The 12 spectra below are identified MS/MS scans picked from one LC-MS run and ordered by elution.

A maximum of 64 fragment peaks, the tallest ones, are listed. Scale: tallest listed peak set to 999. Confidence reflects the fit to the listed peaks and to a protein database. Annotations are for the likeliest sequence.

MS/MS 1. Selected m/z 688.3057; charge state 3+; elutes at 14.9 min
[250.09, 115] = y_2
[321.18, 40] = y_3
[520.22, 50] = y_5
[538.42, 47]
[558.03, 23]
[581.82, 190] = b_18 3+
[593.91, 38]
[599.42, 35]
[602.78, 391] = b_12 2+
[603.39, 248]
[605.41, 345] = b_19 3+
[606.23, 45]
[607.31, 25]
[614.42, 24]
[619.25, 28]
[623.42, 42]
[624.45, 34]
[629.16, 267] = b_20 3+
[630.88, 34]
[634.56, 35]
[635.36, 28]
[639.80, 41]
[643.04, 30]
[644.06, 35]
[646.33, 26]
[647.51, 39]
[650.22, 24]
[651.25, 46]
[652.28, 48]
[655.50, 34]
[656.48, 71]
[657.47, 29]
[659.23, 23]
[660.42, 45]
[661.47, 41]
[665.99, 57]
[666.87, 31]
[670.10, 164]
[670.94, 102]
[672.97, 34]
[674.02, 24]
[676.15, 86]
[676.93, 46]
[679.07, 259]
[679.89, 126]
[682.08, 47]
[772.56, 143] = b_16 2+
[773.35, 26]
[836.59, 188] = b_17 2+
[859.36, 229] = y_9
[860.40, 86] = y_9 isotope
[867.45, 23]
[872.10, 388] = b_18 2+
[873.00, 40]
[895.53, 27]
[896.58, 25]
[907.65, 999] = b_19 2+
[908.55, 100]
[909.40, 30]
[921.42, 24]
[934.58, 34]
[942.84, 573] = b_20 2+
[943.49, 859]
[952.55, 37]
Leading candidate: RGSYGSTAHASEPGGQQAAAC[Carbamidomethyl]
Certainty: 90%
Backbone bonds with an ion: 6 of 20
Residues the ladder does not order: R1-E12, P13-Q16

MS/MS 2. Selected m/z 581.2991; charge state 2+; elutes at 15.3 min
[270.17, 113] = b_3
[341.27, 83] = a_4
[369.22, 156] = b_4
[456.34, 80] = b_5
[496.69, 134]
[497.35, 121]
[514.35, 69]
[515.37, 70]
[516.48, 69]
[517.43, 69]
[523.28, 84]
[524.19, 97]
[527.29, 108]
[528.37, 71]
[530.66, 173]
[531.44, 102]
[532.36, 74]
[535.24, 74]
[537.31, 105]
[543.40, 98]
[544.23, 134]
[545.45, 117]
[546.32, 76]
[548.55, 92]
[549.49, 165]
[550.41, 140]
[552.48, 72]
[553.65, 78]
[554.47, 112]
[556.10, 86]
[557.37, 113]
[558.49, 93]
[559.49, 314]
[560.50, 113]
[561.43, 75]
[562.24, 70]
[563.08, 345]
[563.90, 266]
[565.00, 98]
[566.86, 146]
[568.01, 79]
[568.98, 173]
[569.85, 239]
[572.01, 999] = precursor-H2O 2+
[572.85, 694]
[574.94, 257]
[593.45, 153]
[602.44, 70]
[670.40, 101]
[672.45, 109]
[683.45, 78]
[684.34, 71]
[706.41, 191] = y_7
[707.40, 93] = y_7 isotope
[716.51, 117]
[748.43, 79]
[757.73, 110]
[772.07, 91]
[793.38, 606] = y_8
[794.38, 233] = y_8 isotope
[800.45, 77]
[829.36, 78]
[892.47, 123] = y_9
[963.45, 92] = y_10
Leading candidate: TPAVSGSNSVSR
Certainty: 99%
Backbone bonds with an ion: 4 of 11
Residues the ladder does not order: T1-P2, G6-R12

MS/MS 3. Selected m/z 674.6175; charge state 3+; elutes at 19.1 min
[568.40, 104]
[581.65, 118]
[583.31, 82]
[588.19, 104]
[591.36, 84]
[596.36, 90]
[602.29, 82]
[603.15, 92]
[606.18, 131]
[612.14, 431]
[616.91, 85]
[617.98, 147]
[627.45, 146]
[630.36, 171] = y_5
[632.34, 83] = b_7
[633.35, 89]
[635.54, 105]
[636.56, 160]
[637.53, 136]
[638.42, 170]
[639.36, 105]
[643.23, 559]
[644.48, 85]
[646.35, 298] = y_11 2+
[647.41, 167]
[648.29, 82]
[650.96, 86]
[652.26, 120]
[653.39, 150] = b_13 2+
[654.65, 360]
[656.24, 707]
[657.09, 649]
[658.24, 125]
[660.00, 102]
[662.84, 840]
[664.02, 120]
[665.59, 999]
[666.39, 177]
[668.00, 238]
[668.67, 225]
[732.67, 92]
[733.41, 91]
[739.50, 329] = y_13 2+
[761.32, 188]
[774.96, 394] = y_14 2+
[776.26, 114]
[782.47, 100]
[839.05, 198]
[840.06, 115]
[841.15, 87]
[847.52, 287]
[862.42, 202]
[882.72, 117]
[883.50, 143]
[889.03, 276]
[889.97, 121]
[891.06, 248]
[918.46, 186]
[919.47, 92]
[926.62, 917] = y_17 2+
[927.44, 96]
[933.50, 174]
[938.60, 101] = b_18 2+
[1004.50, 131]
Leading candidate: GLSSEASVESNEDSDHAC[Carbamidomethyl]K
Certainty: 99%
Backbone bonds with an ion: 8 of 18
Residues the ladder does not order: G1-L2, S3-E5, E9-D13, D15-C18

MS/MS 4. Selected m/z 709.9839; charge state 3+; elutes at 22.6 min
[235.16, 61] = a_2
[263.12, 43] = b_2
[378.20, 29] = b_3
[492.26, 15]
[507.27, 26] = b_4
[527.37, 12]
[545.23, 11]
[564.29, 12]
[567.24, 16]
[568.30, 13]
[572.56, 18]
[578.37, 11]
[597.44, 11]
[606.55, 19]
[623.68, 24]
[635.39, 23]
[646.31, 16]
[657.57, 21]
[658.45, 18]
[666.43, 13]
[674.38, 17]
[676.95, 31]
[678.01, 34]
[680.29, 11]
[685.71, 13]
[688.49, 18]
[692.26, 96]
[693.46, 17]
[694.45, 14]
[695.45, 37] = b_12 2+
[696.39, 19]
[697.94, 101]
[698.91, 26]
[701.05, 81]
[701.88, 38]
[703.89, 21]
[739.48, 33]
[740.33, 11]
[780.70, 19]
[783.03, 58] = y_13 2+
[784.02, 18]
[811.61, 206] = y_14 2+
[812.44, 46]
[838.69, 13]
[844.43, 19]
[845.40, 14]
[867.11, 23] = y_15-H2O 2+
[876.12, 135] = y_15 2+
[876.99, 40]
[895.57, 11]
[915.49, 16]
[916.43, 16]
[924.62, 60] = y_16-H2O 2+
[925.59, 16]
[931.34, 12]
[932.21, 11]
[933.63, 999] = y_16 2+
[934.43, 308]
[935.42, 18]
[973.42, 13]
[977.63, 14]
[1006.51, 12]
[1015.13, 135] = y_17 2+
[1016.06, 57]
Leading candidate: VYDEGSYTC[Carbamidomethyl]SVQTQHEPK
Certainty: 99%
Backbone bonds with an ion: 6 of 17
Residues the ladder does not order: S6-Q12, T13-K18

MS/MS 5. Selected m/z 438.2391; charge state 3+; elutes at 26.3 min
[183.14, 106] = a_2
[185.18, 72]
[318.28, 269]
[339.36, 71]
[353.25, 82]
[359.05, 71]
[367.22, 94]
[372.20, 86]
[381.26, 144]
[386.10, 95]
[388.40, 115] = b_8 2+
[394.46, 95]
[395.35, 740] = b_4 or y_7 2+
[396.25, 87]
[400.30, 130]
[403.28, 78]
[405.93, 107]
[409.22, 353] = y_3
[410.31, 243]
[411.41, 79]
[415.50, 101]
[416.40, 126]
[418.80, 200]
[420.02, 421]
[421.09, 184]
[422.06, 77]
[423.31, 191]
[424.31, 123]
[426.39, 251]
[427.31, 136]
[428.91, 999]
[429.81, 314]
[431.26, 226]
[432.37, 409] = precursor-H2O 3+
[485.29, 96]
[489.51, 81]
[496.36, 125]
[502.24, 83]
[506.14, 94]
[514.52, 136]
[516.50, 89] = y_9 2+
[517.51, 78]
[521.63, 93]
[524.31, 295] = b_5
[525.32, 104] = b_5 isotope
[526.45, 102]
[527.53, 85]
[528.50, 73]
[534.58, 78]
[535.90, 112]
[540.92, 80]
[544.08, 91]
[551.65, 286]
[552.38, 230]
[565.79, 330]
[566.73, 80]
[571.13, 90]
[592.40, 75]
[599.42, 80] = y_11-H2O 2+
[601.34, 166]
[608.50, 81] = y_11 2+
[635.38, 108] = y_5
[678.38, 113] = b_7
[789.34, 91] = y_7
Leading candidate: PIALEPGPEPHR
Certainty: 99%
Backbone bonds with an ion: 6 of 11
Residues the ladder does not order: I2-A3, L4-E5, P6-G7, P10-R12

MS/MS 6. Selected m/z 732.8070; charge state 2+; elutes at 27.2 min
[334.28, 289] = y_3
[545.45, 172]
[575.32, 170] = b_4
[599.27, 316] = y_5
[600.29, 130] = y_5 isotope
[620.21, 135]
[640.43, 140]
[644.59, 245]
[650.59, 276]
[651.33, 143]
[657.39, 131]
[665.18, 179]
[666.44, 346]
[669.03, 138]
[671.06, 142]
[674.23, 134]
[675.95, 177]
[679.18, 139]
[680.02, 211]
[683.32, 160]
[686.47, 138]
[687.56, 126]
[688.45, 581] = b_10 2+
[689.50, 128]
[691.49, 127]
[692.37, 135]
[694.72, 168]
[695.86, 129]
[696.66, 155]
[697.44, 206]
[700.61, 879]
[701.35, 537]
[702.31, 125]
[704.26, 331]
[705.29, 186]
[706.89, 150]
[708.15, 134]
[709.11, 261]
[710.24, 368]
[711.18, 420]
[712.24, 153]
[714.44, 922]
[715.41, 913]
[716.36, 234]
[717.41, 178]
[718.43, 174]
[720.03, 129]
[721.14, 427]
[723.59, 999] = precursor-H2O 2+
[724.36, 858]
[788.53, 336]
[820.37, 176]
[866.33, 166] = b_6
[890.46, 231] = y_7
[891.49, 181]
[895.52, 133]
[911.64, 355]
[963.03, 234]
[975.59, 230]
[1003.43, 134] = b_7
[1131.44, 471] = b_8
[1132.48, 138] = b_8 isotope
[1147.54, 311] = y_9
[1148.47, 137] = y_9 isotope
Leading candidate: WMEQYQHQPM[Oxidation]A
Certainty: 99%
Backbone bonds with an ion: 6 of 10
Residues the ladder does not order: W1-M2, E3-Q4, Y5-Q6, P9-M10

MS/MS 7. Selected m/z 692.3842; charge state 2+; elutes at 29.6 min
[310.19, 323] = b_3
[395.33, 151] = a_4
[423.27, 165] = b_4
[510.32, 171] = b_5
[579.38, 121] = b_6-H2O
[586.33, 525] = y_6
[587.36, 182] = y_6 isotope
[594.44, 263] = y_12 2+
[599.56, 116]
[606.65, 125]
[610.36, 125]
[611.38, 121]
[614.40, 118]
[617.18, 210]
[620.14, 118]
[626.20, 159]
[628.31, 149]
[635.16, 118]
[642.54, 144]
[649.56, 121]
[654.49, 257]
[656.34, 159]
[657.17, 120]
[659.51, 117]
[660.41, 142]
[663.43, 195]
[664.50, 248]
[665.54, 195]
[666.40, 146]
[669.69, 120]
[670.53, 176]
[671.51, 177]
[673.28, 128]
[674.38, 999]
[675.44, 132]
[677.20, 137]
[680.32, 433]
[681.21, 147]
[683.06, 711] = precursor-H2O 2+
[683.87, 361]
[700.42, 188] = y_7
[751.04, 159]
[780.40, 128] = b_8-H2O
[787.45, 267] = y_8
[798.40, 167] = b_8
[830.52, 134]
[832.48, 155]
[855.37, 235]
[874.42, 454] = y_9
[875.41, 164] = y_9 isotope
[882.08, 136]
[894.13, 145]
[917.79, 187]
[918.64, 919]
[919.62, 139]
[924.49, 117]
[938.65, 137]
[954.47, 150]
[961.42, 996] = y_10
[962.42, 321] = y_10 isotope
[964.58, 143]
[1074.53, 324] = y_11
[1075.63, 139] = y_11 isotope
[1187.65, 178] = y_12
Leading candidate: PVLISSSNPTAAAR
Certainty: 99%
Backbone bonds with an ion: 7 of 13
Residues the ladder does not order: P1-V2, P9-R14

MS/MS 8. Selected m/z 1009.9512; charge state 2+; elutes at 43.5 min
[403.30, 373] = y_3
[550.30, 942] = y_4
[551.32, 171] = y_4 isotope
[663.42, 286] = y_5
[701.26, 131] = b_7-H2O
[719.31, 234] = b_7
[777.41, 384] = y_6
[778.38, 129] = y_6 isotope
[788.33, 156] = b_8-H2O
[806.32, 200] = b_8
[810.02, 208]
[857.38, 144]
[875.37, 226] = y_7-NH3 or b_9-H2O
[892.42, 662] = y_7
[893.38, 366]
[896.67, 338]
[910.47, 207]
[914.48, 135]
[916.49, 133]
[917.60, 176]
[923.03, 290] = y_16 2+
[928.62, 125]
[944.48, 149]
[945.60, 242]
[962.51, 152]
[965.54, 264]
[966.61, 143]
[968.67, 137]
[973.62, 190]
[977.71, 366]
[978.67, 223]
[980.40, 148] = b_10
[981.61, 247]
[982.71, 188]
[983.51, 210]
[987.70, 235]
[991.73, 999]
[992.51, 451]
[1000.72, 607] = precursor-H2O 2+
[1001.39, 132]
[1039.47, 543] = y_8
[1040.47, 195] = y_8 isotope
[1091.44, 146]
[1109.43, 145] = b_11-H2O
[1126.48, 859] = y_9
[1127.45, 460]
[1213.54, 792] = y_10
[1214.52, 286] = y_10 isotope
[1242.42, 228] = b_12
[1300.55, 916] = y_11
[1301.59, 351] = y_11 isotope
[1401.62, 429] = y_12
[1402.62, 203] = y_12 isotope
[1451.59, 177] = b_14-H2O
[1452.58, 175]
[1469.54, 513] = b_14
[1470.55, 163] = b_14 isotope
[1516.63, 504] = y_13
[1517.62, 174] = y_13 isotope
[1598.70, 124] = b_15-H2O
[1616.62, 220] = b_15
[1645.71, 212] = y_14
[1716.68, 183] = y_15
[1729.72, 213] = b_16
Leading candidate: SSQAEDTSSSFDNLFIDR
Certainty: 99%
Backbone bonds with an ion: 15 of 17
Residues the ladder does not order: D17-R18

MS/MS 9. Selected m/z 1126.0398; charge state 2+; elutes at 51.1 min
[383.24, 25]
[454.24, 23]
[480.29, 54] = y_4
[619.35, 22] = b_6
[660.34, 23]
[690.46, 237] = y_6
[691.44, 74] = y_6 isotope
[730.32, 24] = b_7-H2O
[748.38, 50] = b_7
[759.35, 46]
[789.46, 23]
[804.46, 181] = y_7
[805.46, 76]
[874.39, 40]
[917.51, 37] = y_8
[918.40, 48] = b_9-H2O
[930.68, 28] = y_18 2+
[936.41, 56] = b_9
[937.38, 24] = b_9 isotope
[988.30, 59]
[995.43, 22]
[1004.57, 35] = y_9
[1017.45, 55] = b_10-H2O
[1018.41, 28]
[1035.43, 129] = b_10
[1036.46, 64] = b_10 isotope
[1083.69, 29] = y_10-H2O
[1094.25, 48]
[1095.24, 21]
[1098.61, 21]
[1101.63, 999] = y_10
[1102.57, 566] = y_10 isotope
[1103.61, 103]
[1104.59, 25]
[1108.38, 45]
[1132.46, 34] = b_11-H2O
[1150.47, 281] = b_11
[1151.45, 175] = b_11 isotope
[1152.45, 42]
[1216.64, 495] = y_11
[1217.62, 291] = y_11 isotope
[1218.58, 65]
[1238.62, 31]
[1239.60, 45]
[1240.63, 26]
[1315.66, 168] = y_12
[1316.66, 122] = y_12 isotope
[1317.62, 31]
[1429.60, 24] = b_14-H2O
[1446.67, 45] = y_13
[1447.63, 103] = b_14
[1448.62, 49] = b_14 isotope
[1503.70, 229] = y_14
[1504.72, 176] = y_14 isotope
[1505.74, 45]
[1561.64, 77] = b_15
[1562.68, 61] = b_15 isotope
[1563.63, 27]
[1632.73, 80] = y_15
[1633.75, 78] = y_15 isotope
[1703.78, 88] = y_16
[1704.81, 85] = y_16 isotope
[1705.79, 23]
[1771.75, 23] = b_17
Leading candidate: FEN[Deamidated]GVAEGMVDPSLNPISAFR
Certainty: 90%
Backbone bonds with an ion: 13 of 20
Residues the ladder does not order: F1-N3, G4-V5, P16-I17, S18-R21

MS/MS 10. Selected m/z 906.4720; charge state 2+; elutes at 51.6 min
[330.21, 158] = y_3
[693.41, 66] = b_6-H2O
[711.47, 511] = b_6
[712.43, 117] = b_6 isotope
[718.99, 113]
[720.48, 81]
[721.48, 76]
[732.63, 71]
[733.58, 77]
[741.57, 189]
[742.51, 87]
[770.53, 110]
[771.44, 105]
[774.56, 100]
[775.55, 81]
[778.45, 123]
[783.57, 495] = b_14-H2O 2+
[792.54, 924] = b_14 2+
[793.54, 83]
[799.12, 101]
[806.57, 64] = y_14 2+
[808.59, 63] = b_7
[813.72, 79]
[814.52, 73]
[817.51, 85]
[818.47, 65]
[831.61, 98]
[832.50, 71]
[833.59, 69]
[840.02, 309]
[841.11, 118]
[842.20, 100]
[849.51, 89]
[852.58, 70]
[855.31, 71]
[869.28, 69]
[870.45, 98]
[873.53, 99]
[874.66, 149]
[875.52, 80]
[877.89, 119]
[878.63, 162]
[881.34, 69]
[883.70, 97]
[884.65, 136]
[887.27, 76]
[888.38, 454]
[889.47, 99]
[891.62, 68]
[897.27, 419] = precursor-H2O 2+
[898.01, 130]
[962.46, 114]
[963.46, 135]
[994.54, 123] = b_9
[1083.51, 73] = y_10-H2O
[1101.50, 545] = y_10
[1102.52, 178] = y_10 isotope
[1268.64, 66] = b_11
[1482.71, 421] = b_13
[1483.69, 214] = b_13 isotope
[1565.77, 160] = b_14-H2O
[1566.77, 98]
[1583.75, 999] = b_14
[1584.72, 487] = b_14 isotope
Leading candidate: VTLHLFPGENC[Carbamidomethyl]TLTPL
Certainty: 99%
Backbone bonds with an ion: 7 of 15
Residues the ladder does not order: V1-T2, L3-F6, G8-E9, N10-C11, T12-L13, P15-L16

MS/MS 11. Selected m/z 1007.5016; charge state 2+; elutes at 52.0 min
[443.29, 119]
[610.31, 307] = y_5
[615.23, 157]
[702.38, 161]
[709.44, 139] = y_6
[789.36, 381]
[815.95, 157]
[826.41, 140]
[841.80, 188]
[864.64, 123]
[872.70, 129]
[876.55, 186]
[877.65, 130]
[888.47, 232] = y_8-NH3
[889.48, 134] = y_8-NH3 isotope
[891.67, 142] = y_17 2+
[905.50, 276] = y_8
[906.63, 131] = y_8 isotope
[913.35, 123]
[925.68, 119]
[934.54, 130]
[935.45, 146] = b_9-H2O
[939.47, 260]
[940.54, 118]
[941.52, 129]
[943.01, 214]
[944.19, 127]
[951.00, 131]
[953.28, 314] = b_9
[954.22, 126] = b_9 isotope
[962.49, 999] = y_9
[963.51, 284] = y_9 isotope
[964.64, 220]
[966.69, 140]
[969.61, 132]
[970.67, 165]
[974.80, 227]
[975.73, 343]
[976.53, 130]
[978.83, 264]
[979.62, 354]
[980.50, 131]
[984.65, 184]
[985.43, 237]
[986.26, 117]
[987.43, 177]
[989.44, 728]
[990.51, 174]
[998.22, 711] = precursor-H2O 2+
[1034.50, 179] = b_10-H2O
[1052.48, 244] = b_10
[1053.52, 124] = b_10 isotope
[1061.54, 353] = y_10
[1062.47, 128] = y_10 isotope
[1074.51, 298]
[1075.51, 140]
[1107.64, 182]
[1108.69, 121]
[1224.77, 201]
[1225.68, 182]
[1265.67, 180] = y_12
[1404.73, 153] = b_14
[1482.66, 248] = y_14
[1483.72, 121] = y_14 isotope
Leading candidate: TMVSLGC[Carbamidomethyl]GFVGPVVGGWYK
Certainty: 99%
Backbone bonds with an ion: 8 of 18
Residues the ladder does not order: T1-M2, V3-L5, G6-C7, G8-F9, P12-V13, G15-K19

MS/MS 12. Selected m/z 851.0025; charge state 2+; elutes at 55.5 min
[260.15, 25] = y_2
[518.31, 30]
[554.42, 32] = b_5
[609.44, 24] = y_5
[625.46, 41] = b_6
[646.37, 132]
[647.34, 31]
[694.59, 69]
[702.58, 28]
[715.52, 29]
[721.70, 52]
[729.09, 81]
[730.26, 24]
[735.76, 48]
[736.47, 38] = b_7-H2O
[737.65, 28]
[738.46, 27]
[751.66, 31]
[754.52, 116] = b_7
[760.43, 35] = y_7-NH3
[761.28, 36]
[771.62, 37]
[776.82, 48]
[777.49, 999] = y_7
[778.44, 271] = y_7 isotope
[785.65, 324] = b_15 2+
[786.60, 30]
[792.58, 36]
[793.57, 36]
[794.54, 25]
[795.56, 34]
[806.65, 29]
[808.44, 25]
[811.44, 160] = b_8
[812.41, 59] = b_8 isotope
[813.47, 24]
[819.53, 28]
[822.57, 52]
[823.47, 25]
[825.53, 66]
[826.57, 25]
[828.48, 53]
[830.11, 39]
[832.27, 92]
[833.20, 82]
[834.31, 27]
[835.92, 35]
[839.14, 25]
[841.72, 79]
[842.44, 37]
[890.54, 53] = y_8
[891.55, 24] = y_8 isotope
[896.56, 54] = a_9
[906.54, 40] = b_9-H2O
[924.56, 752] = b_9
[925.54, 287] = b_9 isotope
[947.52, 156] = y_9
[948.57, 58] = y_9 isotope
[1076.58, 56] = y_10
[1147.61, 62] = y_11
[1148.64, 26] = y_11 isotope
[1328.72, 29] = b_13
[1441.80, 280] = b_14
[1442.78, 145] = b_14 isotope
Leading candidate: VVELLAEGIPAHVIQL
Certainty: 99%
Backbone bonds with an ion: 9 of 15
Residues the ladder does not order: V1-L5, P10-A11, H12-V13

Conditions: Synthetic tryptic peptides representing human proteins were made in pools of about 1,000 peptides and measured by LC-MS/MS. Runs differ by peptide pool and by fragmentation method (HCD, CID, ETD, EThCD), to build a spectral library for deep-learning spectrum prediction. Sample details: run type: standard; material: synthetic tryptic peptide pool. Note that the data were acquired on Orbitrap Fusion ETD with CID fragmentation. Fragment masses are of low resolution, good to about 0.5 m/z. Origin: chemical peptide synthesis.